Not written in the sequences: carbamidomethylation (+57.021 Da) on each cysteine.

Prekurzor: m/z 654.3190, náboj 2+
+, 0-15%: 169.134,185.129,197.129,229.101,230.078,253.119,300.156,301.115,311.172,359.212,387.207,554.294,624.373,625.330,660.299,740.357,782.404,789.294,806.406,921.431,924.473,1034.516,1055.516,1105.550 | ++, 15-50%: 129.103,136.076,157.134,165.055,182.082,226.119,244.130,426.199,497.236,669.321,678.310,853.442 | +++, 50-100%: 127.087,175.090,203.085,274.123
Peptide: AMAIDKPVNDAY
Confidence: 0.99
Other possibilities: -
Mods: none | Molecular formula: C57H90N14O19S | Calculated monoisotopic mass: 1306.6227 Da | Share of listed intensity explained: 71% | Backbone bonds with an ion: 7 of 11 | Source protein: Complex I assembly factor TIMMDC1, mitochondrial (CELE_Y38F2AR.3, I2HAE1) | Species: Caenorhabditis elegans | Measured neutral mass: 1306.623 Da | Stretches of unproven order: A1-M2, P7-D10
Interpreted peaks: 182.082 -> y1 | 253.119 -> y2 | 678.310 -> y6 | 806.406 -> y7 | 921.431 -> y8 | 1034.516 -> y9 | 1105.550 -> y10 | 203.085 -> b2 | 274.123 -> b3 | 387.207 -> b4 | 1055.516 -> b10 | 660.299 -> y6-H2O | 175.090 -> a2 | 359.212 -> a4 | 157.134 -> AI-CO internal | 169.134 -> PV-CO internal | 185.129 -> AI internal | 197.129 -> PV internal | 230.078 -> ND internal | 244.130 -> DK internal | 300.156 -> AID internal | 301.115 -> NDA internal | 311.172 -> PVN internal | 426.199 -> PVND internal | 497.236 -> PVNDA internal | 136.076 -> Imm-Y

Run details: The sample was sourced from Caenorhabditis elegans. Conditions of this sample: strain: syp-4::ha(ie29); gfp::cosa-1(meIs8); genotype: HA-tagged SYP-4, GFP-tagged COSA-1; material: meiotic nuclei from germline; time: young adult (48 hours after L1); medium: peptone-enriched nematode growth medium with E. coli OP50; treatment: bait: anti-HA antibody (SYP-4::HA); extract: anti-HA immunoprecipitation, in-gel digestion. Enzyme used for proteolysis: chymotrypsin.